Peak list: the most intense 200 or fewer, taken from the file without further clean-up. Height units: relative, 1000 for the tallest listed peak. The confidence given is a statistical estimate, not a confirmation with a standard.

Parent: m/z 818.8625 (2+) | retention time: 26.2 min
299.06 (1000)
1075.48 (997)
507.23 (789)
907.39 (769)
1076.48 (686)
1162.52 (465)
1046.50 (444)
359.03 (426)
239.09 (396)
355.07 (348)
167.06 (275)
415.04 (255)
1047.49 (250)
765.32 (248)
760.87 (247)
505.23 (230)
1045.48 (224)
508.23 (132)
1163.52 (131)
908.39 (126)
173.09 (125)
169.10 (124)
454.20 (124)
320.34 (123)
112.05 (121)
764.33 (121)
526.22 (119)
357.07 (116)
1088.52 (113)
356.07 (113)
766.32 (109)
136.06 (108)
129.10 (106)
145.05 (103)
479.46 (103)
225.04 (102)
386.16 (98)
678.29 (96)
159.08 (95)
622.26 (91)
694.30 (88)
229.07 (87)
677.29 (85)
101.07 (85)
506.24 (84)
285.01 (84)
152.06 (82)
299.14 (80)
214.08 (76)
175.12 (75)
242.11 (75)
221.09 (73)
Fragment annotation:
175.12 → y1 +R
507.23 → y5
622.26 → y6 +N[+0.9840]
907.39 → y9 +PTS
454.20 → y9^2+
1075.48 → y11 +PA
1162.52 → y12 +S
173.09 → b2 +TA
242.11 → b3-H2O
299.14 → b4-H2O
386.16 → b5-H2O
908.39 → y9 M+1
1076.48 → y11 M+1
1163.52 → y12 M+1
Top candidate: TASGSASPAPTSN[+0.9840]GGMSR - fairly confident, 90%
Chemical formula: C63H105N21O28S
Precursor error: -3.3 ppm
Bond coverage: 7 of 17
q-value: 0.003
Source protein: Short stop, isoform H (shot, A1Z9J3)
Position in protein: 8726-8743
Protein's organism: Drosophila melanogaster
Order taken from the database: T1-A2, S3-A6, P8-A9, P10-S12, G14-S17

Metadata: Taxon: Drosophila melanogaster. Cleaved with trypsin. Measured on Q Exactive (HCD).